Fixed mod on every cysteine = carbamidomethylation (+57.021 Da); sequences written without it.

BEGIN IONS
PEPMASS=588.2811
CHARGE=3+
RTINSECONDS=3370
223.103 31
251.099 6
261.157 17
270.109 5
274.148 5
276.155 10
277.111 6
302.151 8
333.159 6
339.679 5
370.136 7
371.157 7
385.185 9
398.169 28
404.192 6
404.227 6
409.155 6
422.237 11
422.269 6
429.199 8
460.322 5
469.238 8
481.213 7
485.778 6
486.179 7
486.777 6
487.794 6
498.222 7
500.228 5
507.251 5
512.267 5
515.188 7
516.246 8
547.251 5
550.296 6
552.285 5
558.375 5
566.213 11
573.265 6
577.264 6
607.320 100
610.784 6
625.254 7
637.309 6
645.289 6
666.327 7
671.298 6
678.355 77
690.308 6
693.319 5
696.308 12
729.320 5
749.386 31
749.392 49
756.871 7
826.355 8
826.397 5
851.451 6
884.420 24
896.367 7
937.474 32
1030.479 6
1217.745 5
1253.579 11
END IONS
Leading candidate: SYFIADESTAAGQQFK
Confidence: almost certain, 99%
Chemical formula: C79H115N19O27
Calculated mass: 1761.8210 Da
Mass error: +0.3 ppm
Backbone bonds with an ion: 8 of 15
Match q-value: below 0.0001
Source protein: Copper-binding protein MbnP-like domain-containing protein (SAMN05444388_102587, A0A1M5JL08)
Protein positions: 92-107
Observed mass: 1761.821 Da
Fragment annotation: 607.32 [y5], 678.36 [y6], 749.39 [y7], 937.47 [y9], 223.10 [a2], 398.17 [b3], 261.16 [internal FI], 422.24 [y3], 469.24 [y9 2+], 826.36 [b7], 429.20 [internal IADE], 756.87 [y14 2+], 404.23 [y3-H2O], 550.30 [y4], 251.10 [b2], 404.19 [internal QQF], 339.68 [y6 2+]

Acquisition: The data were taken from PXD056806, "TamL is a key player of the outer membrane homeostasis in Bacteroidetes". The biological source of the sample is Flavobacterium johnsoniae. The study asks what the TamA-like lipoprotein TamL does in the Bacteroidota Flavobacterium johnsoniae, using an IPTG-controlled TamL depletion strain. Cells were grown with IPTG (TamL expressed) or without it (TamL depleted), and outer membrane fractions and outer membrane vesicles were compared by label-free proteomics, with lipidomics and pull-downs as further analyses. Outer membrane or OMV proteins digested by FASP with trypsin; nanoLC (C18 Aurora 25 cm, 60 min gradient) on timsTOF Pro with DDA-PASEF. The sample: medium: CYE medium. The digestion used trypsin. Acquisition was done on timsTOF Pro.